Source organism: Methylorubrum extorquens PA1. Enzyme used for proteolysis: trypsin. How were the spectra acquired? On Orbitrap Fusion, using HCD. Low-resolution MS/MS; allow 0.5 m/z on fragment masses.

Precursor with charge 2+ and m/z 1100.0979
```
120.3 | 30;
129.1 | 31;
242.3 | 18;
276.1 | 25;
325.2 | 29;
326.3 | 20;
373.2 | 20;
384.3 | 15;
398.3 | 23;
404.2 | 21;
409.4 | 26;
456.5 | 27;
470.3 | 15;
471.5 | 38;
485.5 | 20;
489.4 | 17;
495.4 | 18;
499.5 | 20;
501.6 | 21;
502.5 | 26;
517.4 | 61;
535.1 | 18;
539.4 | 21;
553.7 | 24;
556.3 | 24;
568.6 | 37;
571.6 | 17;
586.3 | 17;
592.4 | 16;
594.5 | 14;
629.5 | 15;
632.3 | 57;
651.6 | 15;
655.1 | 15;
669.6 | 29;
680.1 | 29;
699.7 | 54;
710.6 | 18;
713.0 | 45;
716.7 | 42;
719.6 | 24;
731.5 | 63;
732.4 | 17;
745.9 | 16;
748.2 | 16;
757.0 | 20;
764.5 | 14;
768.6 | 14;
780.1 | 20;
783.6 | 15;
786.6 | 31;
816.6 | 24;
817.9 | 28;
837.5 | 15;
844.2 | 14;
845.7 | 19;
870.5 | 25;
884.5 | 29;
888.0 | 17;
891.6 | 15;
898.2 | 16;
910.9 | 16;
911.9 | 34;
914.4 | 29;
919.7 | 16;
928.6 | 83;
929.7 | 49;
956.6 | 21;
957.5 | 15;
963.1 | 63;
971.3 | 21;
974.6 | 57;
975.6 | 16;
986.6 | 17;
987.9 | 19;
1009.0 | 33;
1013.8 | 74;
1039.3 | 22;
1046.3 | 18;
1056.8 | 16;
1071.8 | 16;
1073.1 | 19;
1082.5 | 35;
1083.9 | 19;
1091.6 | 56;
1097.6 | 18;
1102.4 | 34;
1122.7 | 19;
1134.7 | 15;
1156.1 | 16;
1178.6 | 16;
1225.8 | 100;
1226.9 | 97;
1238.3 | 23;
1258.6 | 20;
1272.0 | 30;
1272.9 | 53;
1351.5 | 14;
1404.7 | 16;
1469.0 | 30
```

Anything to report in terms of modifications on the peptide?
Modifications to report: none.

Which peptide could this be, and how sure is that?
FQKIDVNEPSIPDTIEILK
Confidence: confident

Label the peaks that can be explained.
y11 = 1225.8, y11 iso1 = 1226.9, y8 = 928.6, b6 = 731.5, b4 = 517.4, b8 = 974.6, b5 = 632.3, y8 iso1 = 929.7, y1-H2O = 129.1, y13 = 1469.0, y4 = 502.5, b2 = 276.1, b3 = 404.2, b8-H2O = 956.6, b7 = 845.7, y2-H2O = 242.3, a4 = 489.4, b6 iso1 = 732.4, b8 iso1 = 975.6

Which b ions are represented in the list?
b2, b3, b4, b5, b6, b7 and b8.